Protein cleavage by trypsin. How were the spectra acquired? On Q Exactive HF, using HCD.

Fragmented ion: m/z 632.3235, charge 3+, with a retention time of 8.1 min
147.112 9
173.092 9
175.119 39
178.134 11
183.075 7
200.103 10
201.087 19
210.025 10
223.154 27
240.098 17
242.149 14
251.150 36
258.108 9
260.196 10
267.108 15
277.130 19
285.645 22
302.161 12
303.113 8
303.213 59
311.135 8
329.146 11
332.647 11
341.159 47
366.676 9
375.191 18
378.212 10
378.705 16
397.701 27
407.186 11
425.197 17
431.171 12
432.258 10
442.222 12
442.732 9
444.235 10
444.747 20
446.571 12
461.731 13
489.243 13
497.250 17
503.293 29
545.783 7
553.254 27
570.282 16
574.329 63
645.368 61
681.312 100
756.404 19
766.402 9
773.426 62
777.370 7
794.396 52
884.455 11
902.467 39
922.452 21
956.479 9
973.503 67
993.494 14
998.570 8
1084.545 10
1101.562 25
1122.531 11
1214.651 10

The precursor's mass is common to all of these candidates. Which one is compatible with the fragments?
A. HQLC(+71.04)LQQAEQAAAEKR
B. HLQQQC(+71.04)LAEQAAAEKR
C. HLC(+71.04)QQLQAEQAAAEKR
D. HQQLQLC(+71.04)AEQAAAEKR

Best fit: C
Compare the matched b and y ions: 19 for A, 15 for B, 24 for C and 14 for D.

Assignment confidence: probable, 90%
Labelled peaks:
y1: 175.119
y2: 303.213
y3: 432.258
y4: 503.293
y5: 574.329
y6: 645.368
y7: 773.426
y8: 902.467
y9: 973.503
y10: 1101.562
y11: 1214.651
b2: 251.150
b3: 425.197
b4: 553.254
b4(2+): 277.130
b5: 681.312
b5(2+): 341.159
b6: 794.396
b6(2+): 397.701
b7: 922.452
b7(2+): 461.731
b8: 993.494
b8(2+): 497.250
b9: 1122.531
y7-17: 756.404
y7-18(2+): 378.212
y7-17(2+): 378.705
y8-18: 884.455
y8-18(2+): 442.732
y9-17: 956.479
y10-17: 1084.545
b3-18: 407.186
b5-17(2+): 332.647
b6-17: 777.370
a2: 223.154
a6: 766.402
int. AE-28: 173.092
int. AE-18: 183.075
int. QA: 200.103
int. AE: 201.087
int. EQ-18: 240.098
int. QL: 242.149
int. EQ: 258.108
int. C(+71.04)Q: 303.113
int. QAE-18: 311.135
int. QAE: 329.146
int. C(+71.04)QQ: 431.171